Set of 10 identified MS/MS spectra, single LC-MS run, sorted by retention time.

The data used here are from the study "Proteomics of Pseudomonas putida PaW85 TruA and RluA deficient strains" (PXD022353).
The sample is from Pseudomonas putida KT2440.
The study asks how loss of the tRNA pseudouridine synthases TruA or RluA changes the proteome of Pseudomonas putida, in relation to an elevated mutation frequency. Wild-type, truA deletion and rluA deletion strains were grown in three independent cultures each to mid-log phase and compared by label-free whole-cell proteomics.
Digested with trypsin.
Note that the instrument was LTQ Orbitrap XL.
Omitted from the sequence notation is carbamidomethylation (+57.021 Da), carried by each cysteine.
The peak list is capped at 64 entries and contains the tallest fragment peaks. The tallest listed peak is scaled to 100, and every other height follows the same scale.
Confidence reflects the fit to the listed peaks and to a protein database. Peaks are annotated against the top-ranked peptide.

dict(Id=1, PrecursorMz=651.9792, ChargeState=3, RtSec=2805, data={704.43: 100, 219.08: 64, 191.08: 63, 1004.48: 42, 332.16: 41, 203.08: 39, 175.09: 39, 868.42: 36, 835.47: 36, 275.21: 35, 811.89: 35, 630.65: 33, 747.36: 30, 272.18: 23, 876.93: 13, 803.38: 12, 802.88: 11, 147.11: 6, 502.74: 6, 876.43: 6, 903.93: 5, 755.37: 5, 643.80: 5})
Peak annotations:
m/z 147.11: y_1
m/z 275.21: y_2
m/z 704.43: y_7
m/z 835.47: y_8
m/z 747.36: y_14++
m/z 811.89: y_15++
m/z 868.42: y_16++
m/z 903.93: y_17++
m/z 219.08: b_2
m/z 332.16: b_3
m/z 802.88: y_15-H2O++
m/z 803.38: y_15-NH3++
m/z 191.08: a_2
m/z 630.65: prec-CH4SO+++
First choice: M(ox)ALEGKDDNEMGTTAVKK
Est. probability: 90%
Close rivals: none in contention
Molecular formula: C79H136N22O31S2 | Backbone bonds with an ion: 8 of 17

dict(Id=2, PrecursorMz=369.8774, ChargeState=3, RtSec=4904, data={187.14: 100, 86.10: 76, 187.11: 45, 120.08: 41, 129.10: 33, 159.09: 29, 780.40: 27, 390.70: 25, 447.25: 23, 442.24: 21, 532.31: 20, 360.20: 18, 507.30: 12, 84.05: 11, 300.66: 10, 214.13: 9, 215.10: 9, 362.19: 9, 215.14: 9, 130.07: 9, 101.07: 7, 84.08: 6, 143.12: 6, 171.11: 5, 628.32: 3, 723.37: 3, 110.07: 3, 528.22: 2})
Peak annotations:
m/z 507.30: y_4
m/z 723.37: y_6
m/z 362.19: y_6++
m/z 780.40: y_7
m/z 390.70: y_7++
m/z 447.25: y_8++
m/z 215.14: b_2
m/z 129.10: y_1-H2O
m/z 187.14: a_2
m/z 143.12: int(LG-CO)
m/z 171.11: int(LG)
m/z 84.05: E-H2O immonium
m/z 84.08: K-NH3 immonium
m/z 86.10: L/I immonium
m/z 120.08: F immonium
First choice: TLLGSEGFRK
Est. probability: 85%
Close rivals: none in contention
Molecular formula: C49H82N14O15 | Backbone bonds with an ion: 4 of 9 | Organism: Pseudomonas putida

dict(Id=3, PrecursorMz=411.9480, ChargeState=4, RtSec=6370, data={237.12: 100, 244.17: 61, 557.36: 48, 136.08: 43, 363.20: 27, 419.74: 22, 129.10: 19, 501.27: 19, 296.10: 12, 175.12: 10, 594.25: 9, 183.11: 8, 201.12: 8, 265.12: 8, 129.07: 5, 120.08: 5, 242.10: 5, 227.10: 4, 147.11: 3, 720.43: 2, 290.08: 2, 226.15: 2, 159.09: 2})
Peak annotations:
m/z 175.12: y_1
m/z 363.20: y_5++
m/z 419.74: y_6++
m/z 501.27: y_7++
m/z 290.08: b_2
m/z 136.08: Y immonium
m/z 159.09: W immonium
First choice: ECPEQYLWAHRR
Est. probability: 90%
Close rivals: none in contention
Molecular formula: C72H105N23O20S | Backbone bonds with an ion: 5 of 11 | Organism: Pseudomonas putida

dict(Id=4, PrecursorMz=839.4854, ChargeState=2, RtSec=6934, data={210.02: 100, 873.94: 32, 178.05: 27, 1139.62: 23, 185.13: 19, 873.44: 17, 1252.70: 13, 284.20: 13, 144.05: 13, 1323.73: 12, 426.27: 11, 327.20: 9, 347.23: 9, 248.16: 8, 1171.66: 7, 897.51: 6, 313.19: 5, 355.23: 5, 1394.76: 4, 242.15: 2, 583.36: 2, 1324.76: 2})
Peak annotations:
m/z 248.16: y_2
m/z 347.23: y_3
m/z 583.36: y_5
m/z 897.51: y_8
m/z 1139.62: y_10
m/z 1252.70: y_11
m/z 1323.73: y_12
m/z 1394.76: y_13
m/z 185.13: b_2
m/z 284.20: b_3
m/z 355.23: b_4
m/z 426.27: b_5
m/z 242.15: int(AVA)
m/z 313.19: int(AVAA)
First choice: IAVAALNQSNIHVVTK
Est. probability: 99%
Close rivals: none in contention
Molecular formula: C74H128N22O22 | Backbone bonds with an ion: 9 of 15 | Organism: Pseudomonas putida

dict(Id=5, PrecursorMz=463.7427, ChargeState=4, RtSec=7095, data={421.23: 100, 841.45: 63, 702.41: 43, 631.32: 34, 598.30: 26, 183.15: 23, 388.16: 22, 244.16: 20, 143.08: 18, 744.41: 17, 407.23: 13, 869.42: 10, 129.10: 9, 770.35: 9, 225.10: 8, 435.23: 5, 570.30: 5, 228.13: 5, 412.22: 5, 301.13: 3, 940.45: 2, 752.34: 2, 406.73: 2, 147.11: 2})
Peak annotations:
m/z 147.11: y_1
m/z 244.16: y_2
m/z 407.23: y_3
m/z 631.32: y_5
m/z 744.41: y_6
m/z 841.45: y_7
m/z 421.23: y_7++
m/z 143.08: b_2
m/z 129.10: y_1-H2O
m/z 412.22: y_7-H2O++
m/z 225.10: int(SH)
m/z 301.13: int(HY)
m/z 388.16: int(SHY)
m/z 435.23: int(PLSH)
m/z 598.30: int(PLSHY)
First choice: AANNFHLSGVPLSHYPK
Est. probability: 90%
Close rivals: none in contention
Molecular formula: C85H126N24O23 | Backbone bonds with an ion: 7 of 16 | Organism: Pseudomonas putida

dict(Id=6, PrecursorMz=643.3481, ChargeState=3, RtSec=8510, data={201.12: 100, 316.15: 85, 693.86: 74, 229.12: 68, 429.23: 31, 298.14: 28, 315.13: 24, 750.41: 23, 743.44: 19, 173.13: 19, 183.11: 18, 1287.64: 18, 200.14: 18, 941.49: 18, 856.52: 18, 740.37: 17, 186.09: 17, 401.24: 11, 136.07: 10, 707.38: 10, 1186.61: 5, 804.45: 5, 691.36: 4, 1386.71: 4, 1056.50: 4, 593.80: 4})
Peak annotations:
m/z 691.36: y_6
m/z 804.45: y_7
m/z 941.49: y_8
m/z 1186.61: y_11
m/z 593.80: y_11++
m/z 1287.64: y_12
m/z 1386.71: y_13
m/z 693.86: y_13++
m/z 750.41: y_14++
m/z 201.12: b_2
m/z 316.15: b_3
m/z 429.23: b_4
m/z 183.11: b_2-H2O
m/z 298.14: b_3-H2O
m/z 173.13: a_2
m/z 401.24: a_4
m/z 229.12: int(DL)
First choice: LSDLIVTSSAHIETLNSK
Est. probability: 99%
Close rivals: none in contention
Molecular formula: C83H142N22O30 | Backbone bonds with an ion: 9 of 17 | Organism: Pseudomonas putida

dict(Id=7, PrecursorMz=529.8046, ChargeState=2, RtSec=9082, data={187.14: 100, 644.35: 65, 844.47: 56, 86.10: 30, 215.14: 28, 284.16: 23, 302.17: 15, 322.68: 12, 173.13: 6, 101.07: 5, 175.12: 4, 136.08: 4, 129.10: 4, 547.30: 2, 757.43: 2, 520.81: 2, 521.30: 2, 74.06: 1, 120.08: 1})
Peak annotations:
m/z 175.12: y_1
m/z 547.30: y_5
m/z 644.35: y_6
m/z 322.68: y_6++
m/z 844.47: y_8
m/z 215.14: b_2
m/z 302.17: b_3
m/z 284.16: b_3-H2O
m/z 74.06: a_1
m/z 187.14: a_2
m/z 86.10: L/I immonium
First choice: TISLPGAMLR
Est. probability: 99%
Close rivals: none in contention
Molecular formula: C46H83N13O13S | Backbone bonds with an ion: 5 of 9 | Organism: Pseudomonas putida

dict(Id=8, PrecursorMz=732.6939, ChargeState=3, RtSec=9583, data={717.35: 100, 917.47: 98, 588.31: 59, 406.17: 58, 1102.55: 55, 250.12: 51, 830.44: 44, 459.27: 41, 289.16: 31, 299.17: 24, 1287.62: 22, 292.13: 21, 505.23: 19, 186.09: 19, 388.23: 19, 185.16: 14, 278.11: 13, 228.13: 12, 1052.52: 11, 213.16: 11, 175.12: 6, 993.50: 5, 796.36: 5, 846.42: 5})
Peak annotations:
m/z 175.12: y_1
m/z 289.16: y_2
m/z 388.23: y_3
m/z 459.27: y_4
m/z 588.31: y_5
m/z 717.35: y_6
m/z 830.44: y_7
m/z 917.47: y_8
m/z 1102.55: y_10
m/z 1287.62: y_12
m/z 846.42: y_16++
m/z 278.11: b_2
m/z 406.17: b_3
m/z 505.23: b_4
m/z 796.36: b_7
m/z 250.12: a_2
m/z 186.09: int(GQ)
m/z 228.13: int(QV)
m/z 292.13: int(YQ)
m/z 299.17: int(LGQ)
First choice: NYQVGYALGQGQSLEEAVNR
Est. probability: 99%
Close rivals: none in contention
Molecular formula: C94H146N28O33 | Backbone bonds with an ion: 14 of 19 | Organism: Pseudomonas putida

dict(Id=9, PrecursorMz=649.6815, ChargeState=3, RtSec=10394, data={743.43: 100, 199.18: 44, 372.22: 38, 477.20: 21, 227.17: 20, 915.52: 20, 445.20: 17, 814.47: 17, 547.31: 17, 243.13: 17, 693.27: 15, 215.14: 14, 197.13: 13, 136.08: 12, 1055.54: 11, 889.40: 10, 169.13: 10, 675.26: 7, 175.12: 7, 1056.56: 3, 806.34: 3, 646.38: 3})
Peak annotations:
m/z 547.31: y_5
m/z 646.38: y_6
m/z 743.43: y_7
m/z 372.22: y_7++
m/z 814.47: y_8
m/z 915.52: y_9
m/z 227.17: b_2
m/z 199.18: a_2
m/z 169.13: int(PV-CO)
m/z 197.13: int(PV)
m/z 215.14: int(LT)
m/z 243.13: int(EL)
m/z 477.20: int(PTYD)
m/z 693.27: int(PTYDSE)
m/z 136.08: Y immonium
First choice: ILPTYDSELTAPVAESLK
Est. probability: 90%
Close rivals: none in contention
Molecular formula: C88H143N19O30 | Backbone bonds with an ion: 6 of 17

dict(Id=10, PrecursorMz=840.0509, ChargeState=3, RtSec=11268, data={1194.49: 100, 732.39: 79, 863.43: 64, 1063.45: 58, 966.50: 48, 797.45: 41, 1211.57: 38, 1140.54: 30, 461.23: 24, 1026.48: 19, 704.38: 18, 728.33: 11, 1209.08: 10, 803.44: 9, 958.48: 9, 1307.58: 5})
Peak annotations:
m/z 461.23: y_4
m/z 732.39: y_7
m/z 863.43: y_8
m/z 1026.48: y_9
m/z 1140.54: y_10
m/z 1211.57: y_11
m/z 728.33: b_7
m/z 1063.45: b_10
m/z 1194.49: b_11
m/z 1307.58: b_12
First choice: AFEHTAAYDGMIANYMGTIDQAK
Est. probability: 90%
Close rivals: none in contention
Molecular formula: C110H164N28O36S2 | Backbone bonds with an ion: 9 of 22 | Organism: Pseudomonas putida